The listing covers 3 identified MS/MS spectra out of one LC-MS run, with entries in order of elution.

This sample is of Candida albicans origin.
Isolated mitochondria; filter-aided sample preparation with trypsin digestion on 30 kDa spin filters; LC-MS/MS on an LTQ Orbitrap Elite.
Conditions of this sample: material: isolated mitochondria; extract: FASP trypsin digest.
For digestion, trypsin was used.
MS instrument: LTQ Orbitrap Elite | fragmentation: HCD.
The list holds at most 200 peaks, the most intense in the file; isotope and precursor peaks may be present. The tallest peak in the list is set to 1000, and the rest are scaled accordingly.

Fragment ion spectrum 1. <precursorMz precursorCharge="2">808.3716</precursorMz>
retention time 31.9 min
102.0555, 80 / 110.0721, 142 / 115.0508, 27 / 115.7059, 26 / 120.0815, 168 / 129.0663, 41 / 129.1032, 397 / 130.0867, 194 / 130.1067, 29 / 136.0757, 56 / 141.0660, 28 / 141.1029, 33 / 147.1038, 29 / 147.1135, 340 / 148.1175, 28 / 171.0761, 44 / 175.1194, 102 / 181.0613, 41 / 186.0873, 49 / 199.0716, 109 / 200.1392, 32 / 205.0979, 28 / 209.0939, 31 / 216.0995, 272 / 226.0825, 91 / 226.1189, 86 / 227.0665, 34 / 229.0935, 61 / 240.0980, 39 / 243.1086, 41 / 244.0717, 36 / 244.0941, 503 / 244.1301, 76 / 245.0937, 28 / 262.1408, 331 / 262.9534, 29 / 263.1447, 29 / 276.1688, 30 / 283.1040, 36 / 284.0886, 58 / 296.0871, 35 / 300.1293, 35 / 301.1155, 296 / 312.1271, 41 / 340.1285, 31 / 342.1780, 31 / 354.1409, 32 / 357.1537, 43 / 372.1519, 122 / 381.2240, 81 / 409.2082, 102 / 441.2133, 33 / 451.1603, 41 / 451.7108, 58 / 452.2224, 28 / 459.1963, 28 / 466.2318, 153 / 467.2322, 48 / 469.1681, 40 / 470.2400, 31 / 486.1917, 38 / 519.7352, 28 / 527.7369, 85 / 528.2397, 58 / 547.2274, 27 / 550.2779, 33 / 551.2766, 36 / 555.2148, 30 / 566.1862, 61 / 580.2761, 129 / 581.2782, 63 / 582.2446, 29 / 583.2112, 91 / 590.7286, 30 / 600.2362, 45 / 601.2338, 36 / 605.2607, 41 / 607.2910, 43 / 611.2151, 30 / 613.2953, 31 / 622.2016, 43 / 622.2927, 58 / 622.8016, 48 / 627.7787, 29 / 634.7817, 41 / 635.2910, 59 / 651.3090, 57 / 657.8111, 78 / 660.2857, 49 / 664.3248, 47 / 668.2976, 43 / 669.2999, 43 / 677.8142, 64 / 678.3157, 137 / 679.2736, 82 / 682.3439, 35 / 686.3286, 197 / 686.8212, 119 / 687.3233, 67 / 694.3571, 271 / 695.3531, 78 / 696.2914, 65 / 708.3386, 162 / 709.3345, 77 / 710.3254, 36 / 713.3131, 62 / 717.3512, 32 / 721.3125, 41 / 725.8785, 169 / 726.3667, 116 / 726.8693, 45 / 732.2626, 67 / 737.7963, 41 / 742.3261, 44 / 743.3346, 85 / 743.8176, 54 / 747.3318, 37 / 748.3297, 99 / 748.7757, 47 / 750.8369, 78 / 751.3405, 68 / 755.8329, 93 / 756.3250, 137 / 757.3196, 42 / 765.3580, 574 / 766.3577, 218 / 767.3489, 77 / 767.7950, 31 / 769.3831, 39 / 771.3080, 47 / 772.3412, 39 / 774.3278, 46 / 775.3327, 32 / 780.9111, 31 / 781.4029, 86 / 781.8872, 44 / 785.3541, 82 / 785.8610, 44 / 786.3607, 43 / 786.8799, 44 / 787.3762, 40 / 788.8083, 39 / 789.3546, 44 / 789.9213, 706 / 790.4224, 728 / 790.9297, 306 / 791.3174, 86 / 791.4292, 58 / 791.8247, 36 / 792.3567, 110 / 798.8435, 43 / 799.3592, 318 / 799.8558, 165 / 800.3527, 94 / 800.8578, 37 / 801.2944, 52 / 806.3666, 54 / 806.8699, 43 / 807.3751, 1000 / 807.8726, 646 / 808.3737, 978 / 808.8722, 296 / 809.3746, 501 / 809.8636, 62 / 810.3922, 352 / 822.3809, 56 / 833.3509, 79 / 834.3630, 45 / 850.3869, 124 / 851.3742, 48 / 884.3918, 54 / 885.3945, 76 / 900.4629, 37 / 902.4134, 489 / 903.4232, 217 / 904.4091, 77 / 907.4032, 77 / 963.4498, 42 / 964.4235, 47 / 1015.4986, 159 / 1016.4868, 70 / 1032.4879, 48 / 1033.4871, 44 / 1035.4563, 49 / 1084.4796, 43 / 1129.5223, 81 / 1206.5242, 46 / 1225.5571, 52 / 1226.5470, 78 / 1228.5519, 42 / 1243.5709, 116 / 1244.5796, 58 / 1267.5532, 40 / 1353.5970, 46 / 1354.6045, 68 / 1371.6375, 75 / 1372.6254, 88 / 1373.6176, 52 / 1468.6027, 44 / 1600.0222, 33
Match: NEGANNLHGGANGFDK isolated at M+1 (confidence 99%)
Formula: C66H99N23O25; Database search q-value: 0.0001; Order taken from the database: none
Peak assignments: precursor++ isotope = 808.37 | precursor++ = 807.87 | y8 = 765.36 | b2 = 244.09 | precursor++ 3rd isotope = 809.37 | y9 = 902.41 | y1-H2O = 129.10 | y1 = 147.11 | y2 = 262.14 | precursor-NH3++ = 799.36 | precursor++ 2nd isotope = 808.87 | b3 = 301.12 | a2 = 216.10 | y8 isotope = 766.36 | y9 isotope = 903.42 | y14++ = 686.33 | y1-NH3 = 130.09 | imm. F = 120.08 | precursor-NH3++ isotope = 799.86 | y7 = 708.34 | y10 = 1015.50 | y4 = 466.23 | imm. H = 110.07 | y14-NH3++ isotope = 678.32 | y5 = 580.28 | b8 = 850.39 | b4 = 372.15 | y12 = 1243.57 | y3 = 409.21 | y8-NH3 = 748.33 | precursor-NH3++ 2nd isotope = 800.35 | b6-NH3 = 583.21 | b2-H2O = 226.08 | y11 = 1129.52 | imm. E = 102.06 | b8-NH3 = 833.35 | y15++ = 750.84 | y12-NH3 = 1226.55 | y13++ = 657.81 | b9 = 907.40 | y2-H2O = 244.13 | y9-NH3 = 885.39 | y14 = 1371.64 | y14-NH3 = 1354.60 | y15++ isotope = 751.34 | b7-NH3 = 696.29 | y14-NH3++ = 677.81 | y5 isotope = 581.28 | b7 = 713.31 | int NN = 229.09 | y9++ = 451.71 | b3-NH3 = 284.09 | y12 isotope = 1244.58 | y12++ = 622.29 | y6 = 651.31 | a8 = 822.38 | y9-H2O = 884.39 | y12-H2O = 1225.56 | int AN = 186.09 | b11 = 1035.46 | y4 isotope = 467.23 | b10 = 964.42 | b13 = 1206.52 | b14 = 1353.60 | b6 = 600.24 | b15 = 1468.60 | y15-NH3++ = 742.33 | int GANN = 357.15 | b14-H2O++ = 668.30 | int GA = 129.07 | int GAN = 243.11 | b5-NH3 = 469.17 | b5 = 486.19 | precursor-NH3++ 3rd isotope = 800.86 | y8-H2O = 747.33 | b6 isotope = 601.23 | b3-H2O = 283.10 | int ANN = 300.13 | b2-NH3 = 227.07 | b4-H2O = 354.14 | y12-H2O++ = 613.30 | int NNL = 342.18 | y2 isotope = 263.14 | y1-H2O isotope = 130.11 | int GF = 205.10 | y1 isotope = 148.12 | int GG = 115.05

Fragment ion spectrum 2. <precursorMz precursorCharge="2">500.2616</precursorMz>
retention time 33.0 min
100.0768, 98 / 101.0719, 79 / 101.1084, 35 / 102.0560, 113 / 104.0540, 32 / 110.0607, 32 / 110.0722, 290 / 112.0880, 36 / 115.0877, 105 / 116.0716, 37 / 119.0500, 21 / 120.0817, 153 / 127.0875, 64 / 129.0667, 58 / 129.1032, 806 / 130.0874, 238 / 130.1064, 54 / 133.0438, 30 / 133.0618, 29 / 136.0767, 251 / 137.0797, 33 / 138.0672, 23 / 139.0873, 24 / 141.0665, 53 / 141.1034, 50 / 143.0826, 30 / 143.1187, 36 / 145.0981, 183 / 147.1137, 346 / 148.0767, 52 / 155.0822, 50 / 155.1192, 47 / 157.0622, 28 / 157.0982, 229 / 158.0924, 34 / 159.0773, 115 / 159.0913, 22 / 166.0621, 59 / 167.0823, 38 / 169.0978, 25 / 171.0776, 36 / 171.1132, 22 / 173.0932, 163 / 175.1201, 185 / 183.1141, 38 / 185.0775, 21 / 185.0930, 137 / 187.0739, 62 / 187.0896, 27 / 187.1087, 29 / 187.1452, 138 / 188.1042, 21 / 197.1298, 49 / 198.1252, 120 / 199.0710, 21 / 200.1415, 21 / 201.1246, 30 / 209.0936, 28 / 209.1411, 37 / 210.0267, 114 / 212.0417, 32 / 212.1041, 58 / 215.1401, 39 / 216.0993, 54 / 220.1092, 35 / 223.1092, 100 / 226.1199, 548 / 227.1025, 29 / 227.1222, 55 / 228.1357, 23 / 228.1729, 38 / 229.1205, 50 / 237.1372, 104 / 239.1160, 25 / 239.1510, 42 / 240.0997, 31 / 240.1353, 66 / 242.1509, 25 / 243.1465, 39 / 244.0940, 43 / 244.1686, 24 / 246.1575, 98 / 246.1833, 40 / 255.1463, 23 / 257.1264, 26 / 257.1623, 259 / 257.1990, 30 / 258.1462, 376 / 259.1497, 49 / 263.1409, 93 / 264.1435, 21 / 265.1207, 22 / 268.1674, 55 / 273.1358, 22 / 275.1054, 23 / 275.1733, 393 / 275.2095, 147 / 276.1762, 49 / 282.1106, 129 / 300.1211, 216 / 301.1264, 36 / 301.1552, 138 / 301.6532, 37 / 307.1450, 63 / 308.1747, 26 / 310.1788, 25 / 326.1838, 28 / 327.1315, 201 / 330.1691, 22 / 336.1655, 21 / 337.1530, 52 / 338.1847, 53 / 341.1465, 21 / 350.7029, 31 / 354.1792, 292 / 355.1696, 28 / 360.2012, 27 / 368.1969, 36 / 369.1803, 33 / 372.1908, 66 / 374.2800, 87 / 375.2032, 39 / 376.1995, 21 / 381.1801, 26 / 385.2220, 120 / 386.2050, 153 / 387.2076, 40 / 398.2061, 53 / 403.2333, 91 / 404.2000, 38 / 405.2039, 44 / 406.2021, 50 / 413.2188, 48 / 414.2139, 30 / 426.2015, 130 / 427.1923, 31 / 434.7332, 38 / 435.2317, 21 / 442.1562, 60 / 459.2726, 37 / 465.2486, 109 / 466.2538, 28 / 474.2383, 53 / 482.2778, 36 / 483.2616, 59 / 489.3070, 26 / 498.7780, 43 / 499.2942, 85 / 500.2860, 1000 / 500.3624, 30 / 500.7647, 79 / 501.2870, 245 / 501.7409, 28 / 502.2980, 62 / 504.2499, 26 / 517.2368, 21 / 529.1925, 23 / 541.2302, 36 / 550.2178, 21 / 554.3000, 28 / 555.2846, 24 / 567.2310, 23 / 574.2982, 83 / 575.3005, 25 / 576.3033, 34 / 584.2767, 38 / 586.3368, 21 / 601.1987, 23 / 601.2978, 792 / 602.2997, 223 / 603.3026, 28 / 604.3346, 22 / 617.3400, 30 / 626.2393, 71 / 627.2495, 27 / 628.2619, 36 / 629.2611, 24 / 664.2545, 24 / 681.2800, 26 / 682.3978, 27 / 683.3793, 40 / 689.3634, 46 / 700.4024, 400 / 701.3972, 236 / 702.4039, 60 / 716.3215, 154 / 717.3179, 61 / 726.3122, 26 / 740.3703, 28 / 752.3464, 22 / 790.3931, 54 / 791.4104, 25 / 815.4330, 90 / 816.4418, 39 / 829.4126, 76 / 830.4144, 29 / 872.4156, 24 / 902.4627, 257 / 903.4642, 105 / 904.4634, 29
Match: PSDPNDVKK (confidence 99%)
Formula: C42H70N12O16; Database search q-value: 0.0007; Order taken from the database: P4-N5
Peak assignments: y1-H2O = 129.10 | y6 = 700.40 | y1 = 147.11 | y8 = 902.46 | y1-NH3 = 130.09 | a2 = 157.10 | b3 = 300.12 | y2 = 275.21 | b2 = 185.09 | b3-H2O = 282.11 | y8 isotope = 903.46 | y7 = 815.43 | y3 = 374.28 | b6 = 626.24 | y1-H2O isotope = 130.11 | y6-NH3 = 683.38 | y7 isotope = 816.44 | b2-H2O = 167.08 | b3 isotope = 301.13 | imm. K = 101.11 | y6++ = 350.70 | y2-H2O = 257.20 | y8 2nd isotope = 904.46 | y6-H2O = 682.40 | y4 = 489.31

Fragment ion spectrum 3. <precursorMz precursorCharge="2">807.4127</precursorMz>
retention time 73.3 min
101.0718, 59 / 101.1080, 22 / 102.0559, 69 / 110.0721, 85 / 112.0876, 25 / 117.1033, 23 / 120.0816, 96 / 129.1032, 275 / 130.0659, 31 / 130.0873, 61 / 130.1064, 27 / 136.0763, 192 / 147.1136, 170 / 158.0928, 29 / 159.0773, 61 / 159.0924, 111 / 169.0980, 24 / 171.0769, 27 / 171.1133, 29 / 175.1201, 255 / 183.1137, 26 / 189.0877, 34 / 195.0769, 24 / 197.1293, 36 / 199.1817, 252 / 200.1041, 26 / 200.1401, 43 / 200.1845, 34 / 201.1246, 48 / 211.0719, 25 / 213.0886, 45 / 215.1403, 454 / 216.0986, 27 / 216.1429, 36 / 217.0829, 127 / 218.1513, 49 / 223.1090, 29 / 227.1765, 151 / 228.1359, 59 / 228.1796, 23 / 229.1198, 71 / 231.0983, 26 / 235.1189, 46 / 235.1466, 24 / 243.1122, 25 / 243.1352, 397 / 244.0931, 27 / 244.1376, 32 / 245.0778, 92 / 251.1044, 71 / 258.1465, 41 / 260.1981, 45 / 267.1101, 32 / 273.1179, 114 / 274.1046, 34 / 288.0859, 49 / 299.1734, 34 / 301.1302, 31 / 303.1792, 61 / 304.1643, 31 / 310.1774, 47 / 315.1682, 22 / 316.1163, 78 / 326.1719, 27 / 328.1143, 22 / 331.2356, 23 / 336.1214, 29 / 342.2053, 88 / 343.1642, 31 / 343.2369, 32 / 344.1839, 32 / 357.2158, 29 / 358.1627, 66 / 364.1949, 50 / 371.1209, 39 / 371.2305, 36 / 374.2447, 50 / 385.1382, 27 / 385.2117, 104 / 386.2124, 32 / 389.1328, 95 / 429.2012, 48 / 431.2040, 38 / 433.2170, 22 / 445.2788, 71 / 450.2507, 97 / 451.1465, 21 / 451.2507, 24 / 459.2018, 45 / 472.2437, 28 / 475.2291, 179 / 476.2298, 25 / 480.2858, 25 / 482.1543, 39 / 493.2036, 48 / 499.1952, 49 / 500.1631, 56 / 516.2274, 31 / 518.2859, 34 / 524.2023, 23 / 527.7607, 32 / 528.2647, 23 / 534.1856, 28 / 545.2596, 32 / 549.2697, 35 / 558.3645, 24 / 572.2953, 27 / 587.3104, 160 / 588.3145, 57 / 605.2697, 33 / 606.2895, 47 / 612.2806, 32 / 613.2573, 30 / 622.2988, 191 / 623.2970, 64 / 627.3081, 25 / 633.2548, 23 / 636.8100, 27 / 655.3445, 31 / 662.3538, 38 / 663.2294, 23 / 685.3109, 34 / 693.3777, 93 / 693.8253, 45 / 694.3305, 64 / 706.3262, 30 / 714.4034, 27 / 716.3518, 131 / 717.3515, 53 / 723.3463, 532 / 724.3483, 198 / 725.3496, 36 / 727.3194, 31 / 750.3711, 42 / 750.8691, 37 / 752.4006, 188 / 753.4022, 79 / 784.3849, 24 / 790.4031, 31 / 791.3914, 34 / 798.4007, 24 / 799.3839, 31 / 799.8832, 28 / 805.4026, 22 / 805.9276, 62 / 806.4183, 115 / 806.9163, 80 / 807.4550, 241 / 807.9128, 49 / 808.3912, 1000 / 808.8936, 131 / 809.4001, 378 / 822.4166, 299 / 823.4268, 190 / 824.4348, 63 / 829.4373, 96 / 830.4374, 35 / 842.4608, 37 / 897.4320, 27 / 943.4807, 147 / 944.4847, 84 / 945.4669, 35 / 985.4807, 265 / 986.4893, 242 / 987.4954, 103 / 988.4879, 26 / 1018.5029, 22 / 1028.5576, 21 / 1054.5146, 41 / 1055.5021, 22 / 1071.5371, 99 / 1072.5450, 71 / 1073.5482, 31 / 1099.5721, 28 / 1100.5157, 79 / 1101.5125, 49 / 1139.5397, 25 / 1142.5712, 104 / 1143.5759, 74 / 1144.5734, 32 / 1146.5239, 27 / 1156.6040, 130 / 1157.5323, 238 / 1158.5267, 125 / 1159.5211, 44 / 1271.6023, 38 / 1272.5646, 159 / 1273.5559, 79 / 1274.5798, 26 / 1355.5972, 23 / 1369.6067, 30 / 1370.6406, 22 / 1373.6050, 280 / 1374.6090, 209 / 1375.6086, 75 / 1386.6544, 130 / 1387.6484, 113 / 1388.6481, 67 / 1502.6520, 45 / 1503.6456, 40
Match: ILDEAQNLEHFQR isolated at M+1 (confidence 99%)
Formula: C70H109N21O23; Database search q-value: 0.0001; Order taken from the database: none
Peak assignments: y1 = 175.12 | a2 = 199.18 | y4 = 587.31 | b2 = 227.18 | y7 = 943.48 | y5 = 716.35 | y11 = 1386.65 | y11 isotope = 1387.65 | y9 = 1142.57 | y8 = 1071.54 | y3 = 450.25 | imm. F = 120.08 | y6 = 829.44 | b3 = 342.21 | imm. H = 110.07 | y7 isotope = 944.48 | precursor++ = 806.92 | int DEA = 316.12 | y9 isotope = 1143.58 | y8 isotope = 1072.55 | imm. E = 102.06 | y11 2nd isotope = 1388.65 | int LDE = 358.16 | y11++ isotope = 694.33 | y2 = 303.18 | imm. Q = 101.07 | y4 isotope = 588.31 | y5 isotope = 717.35 | int LDEA = 429.20 | y11++ = 693.83 | y12++ = 750.37 | y8-NH3 = 1054.51 | y12++ isotope = 750.87 | y6 isotope = 830.44 | y11-NH3++ = 685.31 | a2 isotope = 200.18 | y9 2nd isotope = 1144.57 | y8-NH3++ = 527.76 | y8 2nd isotope = 1073.55 | y11-NH3 = 1369.61 | y1-NH3 = 158.09 | y7++ = 472.24 | imm. R-NH3 = 112.09 | y10-H2O++ = 627.31 | b7 = 784.38 | precursor-NH3++ = 798.40 | y3 isotope = 451.25 | b2 isotope = 228.18 | y8-NH3++ isotope = 528.26 | y3-NH3 = 433.22